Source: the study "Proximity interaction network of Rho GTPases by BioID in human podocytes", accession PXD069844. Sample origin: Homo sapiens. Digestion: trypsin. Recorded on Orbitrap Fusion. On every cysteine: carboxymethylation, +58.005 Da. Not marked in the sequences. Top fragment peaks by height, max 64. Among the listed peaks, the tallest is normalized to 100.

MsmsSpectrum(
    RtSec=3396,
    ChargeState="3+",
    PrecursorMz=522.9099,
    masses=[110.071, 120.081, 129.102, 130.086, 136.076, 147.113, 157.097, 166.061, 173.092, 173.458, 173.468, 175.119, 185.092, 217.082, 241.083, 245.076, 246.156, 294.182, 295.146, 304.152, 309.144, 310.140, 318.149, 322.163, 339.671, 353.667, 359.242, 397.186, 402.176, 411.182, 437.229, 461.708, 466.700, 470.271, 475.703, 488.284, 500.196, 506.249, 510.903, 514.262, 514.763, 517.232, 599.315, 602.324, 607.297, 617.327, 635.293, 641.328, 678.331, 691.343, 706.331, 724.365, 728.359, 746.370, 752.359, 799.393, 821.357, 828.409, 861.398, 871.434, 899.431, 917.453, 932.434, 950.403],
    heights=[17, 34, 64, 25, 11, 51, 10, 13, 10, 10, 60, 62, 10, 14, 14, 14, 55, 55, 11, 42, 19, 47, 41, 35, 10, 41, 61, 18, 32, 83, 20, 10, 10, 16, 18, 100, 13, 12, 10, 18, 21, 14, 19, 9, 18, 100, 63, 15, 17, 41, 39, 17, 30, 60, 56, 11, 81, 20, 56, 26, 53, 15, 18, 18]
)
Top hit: [Formyl]-HRPSEADEEELAR, 0.90
Modified residues: formylation on the N-terminus; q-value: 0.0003; Species: Homo sapiens; Residues the ladder does not order: P3-S4
Assigned peaks: 488.28: y4; 617.33: y5; 411.18: b7++; 821.36: b7; 635.29: b5; 175.12: y1; 359.24: y3; 746.37: y6; 861.40: y7; 246.16: y2; 304.15: b2-H2O; 318.15: b5++; 353.67: b6++; 706.33: b6; 322.16: b2; 402.18: b7-H2O++; 728.36: y6-H2O; 309.14: b5-H2O++; 599.32: y5-H2O; 950.40: b8; 932.43: y8; 607.30: a5; 475.70: b8++; 110.07: immonium H; 678.33: a6; 470.27: y4-H2O; 217.08: SE internal; 245.08: DE internal; 517.23: prec-NH3+++; 166.06: b1; 506.25: b4; 157.10: PS-CO internal; 466.70: b8-H2O++; 185.09: PS internal